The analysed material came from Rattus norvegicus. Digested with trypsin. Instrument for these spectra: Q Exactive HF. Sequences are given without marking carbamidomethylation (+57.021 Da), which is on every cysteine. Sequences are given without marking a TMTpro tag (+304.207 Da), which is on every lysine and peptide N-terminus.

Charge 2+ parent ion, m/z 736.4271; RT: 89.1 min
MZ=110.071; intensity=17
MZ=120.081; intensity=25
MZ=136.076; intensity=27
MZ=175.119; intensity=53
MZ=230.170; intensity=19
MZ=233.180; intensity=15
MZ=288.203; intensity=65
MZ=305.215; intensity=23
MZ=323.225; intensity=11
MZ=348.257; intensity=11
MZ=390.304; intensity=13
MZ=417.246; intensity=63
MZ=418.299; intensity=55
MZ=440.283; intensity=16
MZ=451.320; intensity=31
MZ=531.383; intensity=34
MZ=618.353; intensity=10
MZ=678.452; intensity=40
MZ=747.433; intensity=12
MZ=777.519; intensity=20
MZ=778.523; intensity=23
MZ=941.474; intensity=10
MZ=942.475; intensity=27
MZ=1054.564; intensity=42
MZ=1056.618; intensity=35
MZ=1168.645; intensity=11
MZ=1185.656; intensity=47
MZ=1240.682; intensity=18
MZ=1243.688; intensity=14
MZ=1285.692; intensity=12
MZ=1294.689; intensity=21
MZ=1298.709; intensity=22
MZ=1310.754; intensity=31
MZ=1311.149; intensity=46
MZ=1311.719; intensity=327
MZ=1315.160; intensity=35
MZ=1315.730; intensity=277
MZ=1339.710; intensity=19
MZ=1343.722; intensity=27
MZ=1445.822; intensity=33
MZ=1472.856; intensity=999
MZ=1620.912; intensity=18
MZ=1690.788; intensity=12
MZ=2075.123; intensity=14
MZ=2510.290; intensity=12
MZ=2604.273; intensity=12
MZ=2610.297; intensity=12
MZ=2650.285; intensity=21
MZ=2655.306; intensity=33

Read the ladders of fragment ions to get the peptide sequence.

With a charge of 2+, the precursor at m/z 736.4271 amounts to 1470.840 Da as a neutral molecule.

y series (read from the C-terminus; start 19.018, water plus a proton):
y1 175.119: +156.101 = R
y2 288.203: +113.084 = L/I
y3 417.246: +129.043 = E
y? 941.474: +524.228 = unidentified residues
y? 1054.564: +113.090 = L/I
Delta (MH+ - last y): 417.28 = L/I with the terminal +304.21

Series: b; read from: N-terminus; start: a proton (1.007):
b1 418.299: +417.292 = L/I with the terminal +304.21
b2 531.383: +113.084 = L/I
b3 678.452: +147.069 = F
b4 777.519: +99.067 = V

Given the precursor mass, the b ion at 777.519 and the y ion at 417.246 break bonds that are 278.09 apart: perhaps D + Y, or F + M, or M + M(+15.99) (order unknown)

Putting the steps together: LLFV(278.09 Da)ELR. This is not a full sequence. L is written for L/I.

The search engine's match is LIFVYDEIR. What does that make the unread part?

278.09 Da is YD, whose residues add up to 278.090.
The whole peptide comes to 1470.841 Da, against 1470.840 measured.

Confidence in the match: very strong
Peak identities: y1+ (175.12), y2+ (288.20), y3+ (417.25), y7+ (941.47), y8+ (1054.56), b1+ (418.30), b2+ (531.38), b3+ (678.45), b4+ (777.52), a1+ (390.30), Imm-F (120.08), Imm-Y (136.08), intact tag (305.22)